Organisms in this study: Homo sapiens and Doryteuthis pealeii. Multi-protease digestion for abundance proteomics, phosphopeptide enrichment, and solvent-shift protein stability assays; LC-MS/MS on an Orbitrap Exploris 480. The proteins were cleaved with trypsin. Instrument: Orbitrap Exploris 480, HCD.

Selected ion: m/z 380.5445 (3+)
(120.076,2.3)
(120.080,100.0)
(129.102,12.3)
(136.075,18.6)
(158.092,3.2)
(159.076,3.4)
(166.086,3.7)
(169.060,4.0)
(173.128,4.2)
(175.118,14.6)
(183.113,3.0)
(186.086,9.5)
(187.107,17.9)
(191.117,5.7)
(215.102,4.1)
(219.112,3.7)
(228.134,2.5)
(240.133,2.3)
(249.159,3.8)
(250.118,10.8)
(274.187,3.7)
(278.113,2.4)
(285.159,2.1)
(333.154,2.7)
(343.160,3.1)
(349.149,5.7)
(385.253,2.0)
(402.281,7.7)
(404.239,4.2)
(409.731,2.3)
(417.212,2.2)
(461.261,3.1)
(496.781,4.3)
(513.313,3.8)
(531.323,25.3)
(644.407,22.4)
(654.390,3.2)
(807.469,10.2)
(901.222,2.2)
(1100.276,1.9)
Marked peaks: immonium F at 120.08 | immonium Y at 136.08 | y1-NH3 at 158.09 | y1 at 175.12 | internal AN at 186.09 | a2 at 191.12 | b2 at 219.11 | internal NY-CO at 250.12 | y2 at 274.19 | internal NY at 278.11 | b3 at 333.15 | internal ANY at 349.15 | y3-NH3 at 385.25 | y3 at 402.28 | y6++ at 404.24 | y7++ at 461.26 | y8++ at 496.78 | y4-H2O at 513.31 | y4 at 531.32 | y5 at 644.41 | y6 at 807.47
Peptide call: FANYIEKVR
Reliability: 99%
PTMs: none | Elemental formula: C53H82N14O14 | Calculated mass: 1138.6135 Da | Explained intensity: 77% | Measured neutral mass: 1138.612 Da